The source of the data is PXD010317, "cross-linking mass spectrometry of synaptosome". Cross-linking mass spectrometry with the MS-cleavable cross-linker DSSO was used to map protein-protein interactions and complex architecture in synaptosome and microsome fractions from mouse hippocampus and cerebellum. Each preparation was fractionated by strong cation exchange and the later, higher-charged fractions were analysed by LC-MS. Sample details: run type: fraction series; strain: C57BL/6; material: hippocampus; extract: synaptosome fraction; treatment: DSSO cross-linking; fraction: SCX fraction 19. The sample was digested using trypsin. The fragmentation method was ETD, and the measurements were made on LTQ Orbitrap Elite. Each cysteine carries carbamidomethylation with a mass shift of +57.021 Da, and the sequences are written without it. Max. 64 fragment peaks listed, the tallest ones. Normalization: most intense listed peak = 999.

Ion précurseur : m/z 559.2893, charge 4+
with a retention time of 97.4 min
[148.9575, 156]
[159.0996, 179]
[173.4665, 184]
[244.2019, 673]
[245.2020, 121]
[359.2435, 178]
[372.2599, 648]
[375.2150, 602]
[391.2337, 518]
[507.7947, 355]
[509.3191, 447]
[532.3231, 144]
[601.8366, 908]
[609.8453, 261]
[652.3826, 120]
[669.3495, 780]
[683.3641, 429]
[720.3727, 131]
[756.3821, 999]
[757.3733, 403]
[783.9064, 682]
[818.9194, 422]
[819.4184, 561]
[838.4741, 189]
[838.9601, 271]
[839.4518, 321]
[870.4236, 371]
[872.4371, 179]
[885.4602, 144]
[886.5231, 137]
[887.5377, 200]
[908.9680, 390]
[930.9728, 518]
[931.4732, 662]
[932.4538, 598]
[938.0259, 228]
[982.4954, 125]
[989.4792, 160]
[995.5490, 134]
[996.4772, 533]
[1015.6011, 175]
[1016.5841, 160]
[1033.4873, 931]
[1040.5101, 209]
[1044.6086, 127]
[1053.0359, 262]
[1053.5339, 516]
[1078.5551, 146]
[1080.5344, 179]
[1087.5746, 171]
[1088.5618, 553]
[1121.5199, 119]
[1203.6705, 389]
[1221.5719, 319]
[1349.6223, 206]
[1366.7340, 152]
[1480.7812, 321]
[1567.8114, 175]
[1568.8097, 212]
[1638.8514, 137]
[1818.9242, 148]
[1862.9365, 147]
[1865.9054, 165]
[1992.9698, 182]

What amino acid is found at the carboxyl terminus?
The residue is lysine (K).

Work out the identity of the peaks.
244.2019 c2 | 372.2599 c3 | 375.2150 z3 | 391.2337 y3 | 507.7947 z8(2+) | 509.3191 c4 | 532.3231 z4+H | 601.8366 z10(2+) | 669.3495 c5 | 683.3641 z11(2+) | 756.3821 c6 | 783.9064 z13(2+) | 870.4236 c7 | 886.5231 z7 | 887.5377 z7+H | 930.9728 c15(2+) | 931.4732 c15(2+)+i | 932.4538 z15(2+) | 996.4772 z16(2+) | 1033.4873 c8 | 1053.0359 c17(2+) | 1053.5339 c17(2+)+i | 1203.6705 z10+H | 1221.5719 c10 | 1349.6223 c11 | 1366.7340 z11+H | 1480.7812 z12+H | 1567.8114 z13+H | 1568.8097 z13+H+i | 1992.9698 z16+H

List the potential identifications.
IIQHCSNYSTQELLRFPK (confidence 99%)

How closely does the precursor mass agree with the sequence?
The theoretical m/z is 559.2901, which gives an error of -1.5 ppm.

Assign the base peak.
The identity of the m/z 756.3821 peak is c6: the first 6 residues (IIQHCS), charge 1+.

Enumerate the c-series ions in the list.
c2, c3, c4, c5, c6, c7, c8, c10, c11, c15 and c17.